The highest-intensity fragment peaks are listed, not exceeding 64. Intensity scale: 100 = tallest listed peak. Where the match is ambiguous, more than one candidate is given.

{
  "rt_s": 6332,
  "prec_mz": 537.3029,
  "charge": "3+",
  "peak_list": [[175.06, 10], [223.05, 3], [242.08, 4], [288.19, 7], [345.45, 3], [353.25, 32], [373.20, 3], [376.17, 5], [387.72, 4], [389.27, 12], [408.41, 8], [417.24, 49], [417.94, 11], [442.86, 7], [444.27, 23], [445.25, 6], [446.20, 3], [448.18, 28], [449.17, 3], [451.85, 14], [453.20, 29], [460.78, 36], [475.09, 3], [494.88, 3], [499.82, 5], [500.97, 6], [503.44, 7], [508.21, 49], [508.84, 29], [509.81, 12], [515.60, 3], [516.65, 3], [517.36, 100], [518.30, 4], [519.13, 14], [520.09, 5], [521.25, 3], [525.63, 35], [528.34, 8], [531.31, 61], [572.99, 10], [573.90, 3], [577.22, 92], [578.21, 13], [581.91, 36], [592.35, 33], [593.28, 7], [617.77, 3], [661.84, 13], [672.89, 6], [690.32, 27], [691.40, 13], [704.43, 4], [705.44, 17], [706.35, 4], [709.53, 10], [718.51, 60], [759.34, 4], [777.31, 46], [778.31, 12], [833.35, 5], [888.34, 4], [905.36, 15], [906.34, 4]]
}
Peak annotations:
- 175.06: y1 +R
- 288.19: y2 +L
- 448.18: y3 +C[+57.0215]
- 577.22: y4 +E
- 690.32: y5 +L
- 777.31: y6 +S
- 389.27: y6^2
- 905.36: y7 +Q
- 453.20: y7^2
- 592.35: b3 +K[+229.1629]SF
- 705.44: b4 +L
- 353.25: b4^2
- 460.78: b6^2 +QS
- 517.36: b7^2 +L
- 581.91: b8^2 +E
- 661.84: b9^2 +C[+57.0215]
- 718.51: b10^2 +L
- 759.34: y6-18
- 888.34: y7-17
- 444.27: y7-18^2
- 408.41: b5-18^2
- 451.85: b6-18^2
- 572.99: b8-18^2
- 709.53: b10-18^2
- 417.24: a2 or b5^2
- 531.31: precursor-18^3
- 449.17: y3 M+1
- 578.21: y4 M+1
- 593.28: b3 M+1
- 691.40: y5 M+1
- 706.35: b4 M+1
- 778.31: y6 M+1
- 906.34: y7 M+1
Hits:
1. K[+229.1629]SFLQSLEC[+57.0215]LR - 0.90
2. [+229.1629]-KSFLQSLEC[+57.0215]LR - 0.10
Too few site-determining ions to place the modification firmly.
Monoisotopic mass: 1608.8861 Da; Mass error: +0.5 ppm; Cleavages seen: 8 of 10; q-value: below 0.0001; Protein match: Uncharacterized protein C11orf96 (C11orf96, Q7Z7L8); Residues: 81-91; Species: Homo sapiens; Order not fixed by the main ion series: K1-F3

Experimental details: Source organism: Homo sapiens. Proteolysis was carried out with trypsin. The instrument in this experiment was Orbitrap Fusion Lumos; ions were fragmented by CID. The fragment scans are low resolution (about ±0.5 m/z).